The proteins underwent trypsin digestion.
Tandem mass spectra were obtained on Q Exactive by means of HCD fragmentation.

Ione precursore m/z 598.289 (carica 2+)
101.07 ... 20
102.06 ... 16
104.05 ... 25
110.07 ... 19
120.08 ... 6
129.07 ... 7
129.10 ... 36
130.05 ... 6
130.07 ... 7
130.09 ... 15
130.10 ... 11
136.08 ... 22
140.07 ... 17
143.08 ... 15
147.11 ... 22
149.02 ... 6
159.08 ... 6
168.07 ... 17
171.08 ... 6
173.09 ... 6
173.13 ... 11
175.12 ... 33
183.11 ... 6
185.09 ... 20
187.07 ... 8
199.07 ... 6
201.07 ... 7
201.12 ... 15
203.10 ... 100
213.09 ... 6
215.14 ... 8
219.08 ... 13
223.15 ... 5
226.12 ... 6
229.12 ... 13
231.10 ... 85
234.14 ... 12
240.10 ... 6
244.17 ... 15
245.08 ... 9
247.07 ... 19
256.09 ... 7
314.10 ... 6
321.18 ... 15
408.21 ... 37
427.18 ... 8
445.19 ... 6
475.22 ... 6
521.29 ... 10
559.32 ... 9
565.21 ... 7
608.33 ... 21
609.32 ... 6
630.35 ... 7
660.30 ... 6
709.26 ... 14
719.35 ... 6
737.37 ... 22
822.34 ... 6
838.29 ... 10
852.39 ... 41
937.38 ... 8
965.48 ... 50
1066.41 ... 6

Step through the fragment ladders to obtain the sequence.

The neutral mass is 1194.563 Da for the 2+ precursor at m/z 598.289.

y series from the C-terminal end, starting value H2O + H+ (19.018):
y1 147.11: +128.09 = K
y2 234.14: +87.03 = S
y3 321.18: +87.04 = S
y4 408.21: +87.03 = S
y5 521.29: +113.08 = L/I
y6 608.33: +87.04 = S
y7 737.37: +129.04 = E
y8 852.39: +115.02 = D
y9 965.48: +113.09 = L/I
Delta (MH+ - last y): 230.09 = a gap that fits E + T, or M + V (order open)

These steps get as far as <230.09>LDESLSSSK, leaving the gaps open. Mass does not tell L from I, so L stands for either.

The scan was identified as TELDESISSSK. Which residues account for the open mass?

TE accounts for the 230.09 gap (calc. 230.090).
Total: 1194.562 Da calculated, 1194.563 Da from the precursor.

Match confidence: 99%
Peak annotations: 147.11 [y(1) +K], 234.14 [y(2) +S], 321.18 [y(3) +S], 408.21 [y(4) +S], 521.29 [y(5) +I], 608.33 [y(6) +S], 737.37 [y(7) +E], 852.39 [y(8) +D], 965.48 [y(9) +L], 231.10 [b(2) +TE], 129.10 [y(1)-H2O], 130.09 [y(1)-NH3], 719.35 [y(7)-H2O], 213.09 [b(2)-H2O], 203.10 [a(2)], 173.13 [internal-SI-CO], 183.11 [internal-SI-H2O], 201.12 [internal-SI], 229.12 [internal-LD], 245.08 [internal-DE], 445.19 [internal-LDES], 102.06 [imm. E]